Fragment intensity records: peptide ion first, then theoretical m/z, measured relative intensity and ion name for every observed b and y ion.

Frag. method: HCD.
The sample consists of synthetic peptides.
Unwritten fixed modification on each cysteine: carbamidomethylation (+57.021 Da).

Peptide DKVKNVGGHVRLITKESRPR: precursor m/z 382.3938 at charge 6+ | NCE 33
175.119	33	y1
244.129	16	b2
258.156	71	y4²⁺
272.172	24	y2
322.677	25	y5²⁺
343.198	17	b3
386.725	26	y6²⁺
397.563	5	b11³⁺
419.258	11	y10³⁺
435.258	4	b12³⁺
437.249	34	y7²⁺
452.281	51	y11³⁺
468.257	6	b9²⁺
493.791	17	y8²⁺
497.967	9	y12³⁺
515.305	9	y4
516.974	18	y13³⁺
535.981	100	y14³⁺
550.333	19	y9²⁺
569.004	12	y15³⁺
607.018	9	y16³⁺
644.347	9	y5

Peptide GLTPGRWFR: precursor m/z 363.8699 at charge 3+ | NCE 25
171.113	13	b2
175.119	5	y1
272.160	3	b3
361.198	9	y5²⁺
409.725	100	y6²⁺
460.248	82	y7²⁺
508.267	2	y3

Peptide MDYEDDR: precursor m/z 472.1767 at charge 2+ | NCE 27
175.119	11	y1
247.075	41	b2
290.146	26	y2
349.143	8	y5²⁺
405.173	19	y3
410.138	4	b3
534.215	31	y4
697.279	96	y5
812.306	100	y6

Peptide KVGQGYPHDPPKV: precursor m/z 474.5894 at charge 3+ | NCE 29
118.086	14	y1
228.171	5	b2
246.181	6	y2
343.234	8	y3
395.216	8	y7²⁺
413.251	1	b4
434.227	11	b8²⁺
440.287	100	y4
470.272	6	b5
491.741	80	b9²⁺
540.267	33	b10²⁺
555.314	6	y5
569.288	1	y10²⁺
588.793	13	b11²⁺
597.799	20	y11²⁺
633.336	14	b6
647.333	9	y12²⁺
652.841	12	b12²⁺
692.373	3	y6
730.388	4	b7
789.425	13	y7
867.447	1	b8
982.474	11	b9
1009.510	3	y9
1079.527	1	b10

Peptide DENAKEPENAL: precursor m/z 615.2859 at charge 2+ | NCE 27
132.102	35	y1
203.139	64	y2
245.077	100	b2
317.182	14	y3
359.120	52	b3
392.677	3	b7²⁺
430.157	46	b4
446.225	2	y4
457.199	8	b8²⁺
493.251	3	y9²⁺
514.220	77	b9²⁺
543.277	49	y5
549.739	100	b10²⁺
558.252	12	b5
672.320	9	y6
687.294	62	b6
784.347	11	b7
800.415	43	y7
871.452	25	y8
913.390	51	b8
985.495	38	y9
1027.433	43	b9
1098.470	22	b10

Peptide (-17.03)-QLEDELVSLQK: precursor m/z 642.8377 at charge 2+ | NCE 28
147.113	14	y1
225.123	14	b2
275.171	13	y2
354.166	11	b3
388.255	9	y3
469.193	35	b4
475.287	100	y4
574.356	52	y5
598.235	56	b5
687.440	40	y6
711.320	23	b6
810.388	4	b7
816.483	13	y7
897.420	1	b8
931.509	20	y8
1060.552	1	y9

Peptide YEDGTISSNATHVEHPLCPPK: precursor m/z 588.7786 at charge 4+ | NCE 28
147.113	5	y1
171.113	1	y3²⁺
244.166	4	y2
293.113	44	b2
341.218	24	y3
356.197	18	y6²⁺
405.210	2	y10³⁺
408.140	11	b3
465.162	1	b4
489.247	2	y8²⁺
500.586	2	y13³⁺
501.249	7	y4
529.596	7	y14³⁺
538.781	5	y9²⁺
558.607	11	y15³⁺
566.209	1	b5
596.302	10	y16³⁺
607.311	10	y10²⁺
614.333	2	y5
629.984	5	y17³⁺
648.991	5	y18³⁺
657.835	9	y11²⁺
687.334	15	y19³⁺
693.353	10	y12²⁺
711.386	16	y6
730.348	4	y20³⁺
750.375	18	y13²⁺
793.891	34	y14²⁺
821.361	4	b15²⁺
837.407	100	y15²⁺
848.445	5	y7
893.949	22	y16²⁺
977.487	5	y8
1076.556	4	y9

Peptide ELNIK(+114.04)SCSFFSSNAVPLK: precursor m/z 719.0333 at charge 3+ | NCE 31
147.113	14	y1
243.134	11	b2
260.197	5	y2
357.177	17	b3
357.250	100	y3
456.318	9	y4
470.261	10	b4
481.769	1	y9²⁺
527.355	6	y5
641.398	6	y6
670.819	3	b10²⁺
712.399	4	b5
728.430	18	y7
799.431	2	b6
815.462	42	y8
843.419	12	y14²⁺
899.961	3	y15²⁺
956.983	4	y16²⁺
962.531	29	y9
1109.599	6	y10
1193.562	3	b9
1196.631	6	y11
1443.694	5	y13

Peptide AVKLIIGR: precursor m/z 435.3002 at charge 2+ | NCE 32
171.113	8	b2
175.119	36	y1
232.140	6	y2
299.208	3	b3
345.224	17	y3
350.247	22	y6²⁺
399.782	3	y7²⁺
412.292	11	b4
458.309	61	y4
525.376	1	b5
571.393	100	y5
699.488	50	y6
798.556	1	y7

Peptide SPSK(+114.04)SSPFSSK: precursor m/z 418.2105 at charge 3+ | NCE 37
147.113	42	y1
185.092	41	b2
234.145	55	y2
272.124	6	b3
283.153	33	y5²⁺
321.177	100	y3
468.245	65	y4
514.262	4	b4
565.298	73	y5
601.294	5	b5
652.330	15	y6
688.326	4	b6
739.362	26	y7

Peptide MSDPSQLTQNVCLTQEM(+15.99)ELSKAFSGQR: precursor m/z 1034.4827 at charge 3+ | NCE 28
175.119	42	y1
219.080	17	b2
334.107	42	b3
360.199	17	y3
447.231	33	y4
518.192	17	b5
594.299	42	y5
646.250	50	b6
665.337	67	y6
699.838	8	y12²⁺
759.334	75	b7
793.432	8	y7
814.391	42	y14²⁺
860.382	17	b8
870.933	17	y15²⁺
880.464	33	y8
950.948	75	y16²⁺
993.548	25	y9
1000.482	42	y17²⁺
1057.504	58	y18²⁺
1121.533	33	y19²⁺
1172.057	100	y20²⁺
1201.552	17	b11
1228.599	58	y21²⁺
1292.628	17	y22²⁺
1328.109	17	b23²⁺
1336.144	8	y23²⁺
1398.668	25	y12
1627.774	8	y14

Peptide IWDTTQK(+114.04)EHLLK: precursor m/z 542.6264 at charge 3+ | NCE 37
147.113	100	y1
187.144	6	y3²⁺
260.197	56	y2
300.171	22	b2
373.281	33	y3
510.340	36	y4
555.817	31	y8²⁺
606.341	24	y9²⁺
639.382	47	y5
663.854	25	y10²⁺
756.894	17	y11²⁺
881.520	57	y6
1009.579	23	y7
1110.627	35	y8
1211.674	15	y9
1326.701	9	y10